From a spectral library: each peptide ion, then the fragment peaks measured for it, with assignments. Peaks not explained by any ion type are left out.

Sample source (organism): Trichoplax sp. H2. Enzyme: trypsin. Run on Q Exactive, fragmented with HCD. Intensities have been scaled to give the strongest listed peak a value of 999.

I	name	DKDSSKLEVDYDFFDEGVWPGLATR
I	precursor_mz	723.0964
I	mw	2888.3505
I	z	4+
#Mass;intensity;Annotation
215.100;17;internal-VD
215.138;64;internal-LE-CO
226.117;67;b2-H2O
235.106;28;internal-DF-CO
242.150;27;internal-GLA
243.131;25;internal-LE
244.128;28;b2
245.075;73;internal-DE
251.103;23;internal-DY-CO
263.101;95;internal-DF
268.164;22;internal-PGL
279.096;28;internal-DY
302.097;78;internal-DEG
307.682;300;y6++
339.202;20;internal-PGLA
347.201;69;y3
392.208;108;y7-NH3++
394.122;63;internal-DYD
400.722;123;y7++
410.171;26;internal-DFF
460.285;51;y4
517.305;199;y5
541.188;19;internal-DYDF
614.359;999;y6
661.308;24;b6
698.315;66;b12++
718.835;48;p-NH3++++
771.846;60;b13++
782.421;24;y7-H2O
800.438;344;y7
845.383;26;b14++
899.493;23;y8
902.891;94;b15++
956.527;54;y9
995.925;61;b17++
1002.498;50;b9
1395.634;21;b12
END
Confidence: near certain, 99%

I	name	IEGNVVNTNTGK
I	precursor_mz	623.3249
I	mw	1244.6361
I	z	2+
#Mass;intensity;Annotation
86.097;999;imm L/I
129.102;197;y1-H2O
130.086;57;y1-NH3
147.113;224;y1
204.135;121;y2
215.139;737;a2
243.133;483;b2
271.139;48;internal-GNV
300.155;109;b3
301.113;114;internal-EGN
305.182;45;y3
400.183;101;internal-EGNV
414.196;43;b4
419.225;47;y4
634.312;210;y6
733.383;497;y7
832.446;147;y8
1003.521;314;y10
1132.550;55;y11
END
Confidence: near certain, 99%

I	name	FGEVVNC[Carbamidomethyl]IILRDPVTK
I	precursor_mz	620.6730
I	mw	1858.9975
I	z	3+
#Mass;intensity;Annotation
86.097;218;imm L/I
102.055;91;imm E
120.081;999;imm F
129.102;130;y1-H2O
130.086;65;y1-NH3
133.043;44;imm C(cam)
147.113;106;y1
159.077;43;internal-GE-CO
177.102;250;a2
183.113;34;internal-VT-H2O
187.071;64;internal-GE
201.122;51;internal-VT
205.097;268;b2
214.119;23;internal-VN
229.118;28;internal-EV
230.149;46;y2-H2O
248.160;183;y2
286.139;53;internal-GEV
298.176;23;internal-PVT
306.144;34;a3
334.139;124;b3
433.207;29;b4
444.281;212;y4
664.870;48;y11++
714.403;66;y12++
763.934;57;y13++
856.968;73;y15++
END
Confidence: near certain, 99%